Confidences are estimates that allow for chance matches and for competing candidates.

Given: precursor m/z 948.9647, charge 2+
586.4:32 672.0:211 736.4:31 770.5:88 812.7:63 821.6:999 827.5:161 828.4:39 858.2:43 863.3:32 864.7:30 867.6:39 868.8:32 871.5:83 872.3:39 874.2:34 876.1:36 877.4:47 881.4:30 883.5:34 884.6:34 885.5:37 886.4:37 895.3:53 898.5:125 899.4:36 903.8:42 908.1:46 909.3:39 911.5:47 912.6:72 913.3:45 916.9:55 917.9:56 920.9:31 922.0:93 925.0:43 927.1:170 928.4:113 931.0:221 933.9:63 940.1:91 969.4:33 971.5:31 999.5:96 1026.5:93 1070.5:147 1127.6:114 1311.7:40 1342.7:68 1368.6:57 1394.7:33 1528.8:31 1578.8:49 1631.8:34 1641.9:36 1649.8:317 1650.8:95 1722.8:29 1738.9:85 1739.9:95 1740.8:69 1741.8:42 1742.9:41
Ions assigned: 827.5 (y9+), 1070.5 (b12+), 898.5 (y10+), 1127.6 (b13+), 928.4 (b10+), 999.5 (b11+), 1026.5 (y12+), 940.1 (parent-H2O++), 770.5 (y8+), 871.5 (b9+), 1368.6 (b16+), 1578.8 (b18+), 1311.7 (b15+), 872.3 (b9+ iso1), 828.4 (y9+ iso1), 899.4 (y10+ iso1), 969.4 (y11+), 586.4 (y6+), 971.5 (a11+), 881.4 (y10-NH3+), 1722.8 (b20+)
Shortlist:
1) GERGTPGESGAAGPSGPIGSR, probability 0.99
PTMs: none
Theoretical neutral mass: 1895.9086 Da
Precursor error: +3.3 ppm
Measured neutral mass: 1895.915 Da
Order not fixed by the main ion series: G1-S9, P14-S15, P17-I18, G19-S20

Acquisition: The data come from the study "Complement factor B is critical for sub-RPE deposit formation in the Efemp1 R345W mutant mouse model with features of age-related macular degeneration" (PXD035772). The sample was sourced from Mus musculus. Protein digestion was performed with trypsin. Peptides were fragmented with CID and the spectra were recorded on Orbitrap Fusion Lumos. Fragment tolerance: 0.5 m/z.